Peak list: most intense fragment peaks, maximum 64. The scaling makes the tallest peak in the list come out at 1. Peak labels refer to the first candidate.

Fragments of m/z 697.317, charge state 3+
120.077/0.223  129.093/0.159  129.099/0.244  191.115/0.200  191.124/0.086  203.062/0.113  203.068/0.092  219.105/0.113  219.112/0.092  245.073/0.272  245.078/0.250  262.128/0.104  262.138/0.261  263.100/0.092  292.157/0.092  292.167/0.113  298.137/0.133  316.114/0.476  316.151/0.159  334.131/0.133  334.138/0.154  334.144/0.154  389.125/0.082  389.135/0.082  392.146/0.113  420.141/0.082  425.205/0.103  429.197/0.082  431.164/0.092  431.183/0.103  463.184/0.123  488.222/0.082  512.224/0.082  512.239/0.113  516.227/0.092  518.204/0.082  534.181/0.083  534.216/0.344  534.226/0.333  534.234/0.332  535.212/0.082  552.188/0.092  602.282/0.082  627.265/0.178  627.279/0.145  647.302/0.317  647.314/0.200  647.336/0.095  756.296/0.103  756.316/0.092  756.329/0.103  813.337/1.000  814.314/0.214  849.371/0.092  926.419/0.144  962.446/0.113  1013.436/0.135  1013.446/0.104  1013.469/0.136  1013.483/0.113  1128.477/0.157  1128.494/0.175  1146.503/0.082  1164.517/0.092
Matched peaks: 191.115 -> a2+; 219.112 -> b2+; 262.138 -> y2+; 316.114 -> internal DEA; 316.151 -> internal ISD; 334.138 -> b3+; 392.146 -> internal FDE; 425.205 -> y3+; 429.197 -> internal DEAI; 463.184 -> b4+; 512.239 -> y4+; 534.216 -> b5+; 627.265 -> y5+; 647.302 -> b6+; 756.296 -> y6+; 813.337 -> y7+; 849.371 -> b8+; 926.419 -> y8+; 962.446 -> b9+; 1013.446 -> y9+; 1128.477 -> y10+; 1146.503 -> b11-H2O+; 1164.517 -> b11+
Putative IDs:
1) AFDEAISDLDSLGEDSYKD (very strong)
Modified residues: none
Molecular formula: C89H132N20O38
Intensity explained: 45%
Protein match: 14-3-3-like protein (erb14, Q7X7A7)
Position in protein: 202-220
Neutral mass: 2088.929 Da
Residues the ladder does not order: A1-F2, S7-D8, K18-D19

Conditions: The origin of the sample is Chlamydomonas reinhardtii. Protease used: trypsin. Mass spectrometer: TripleTOF 5600.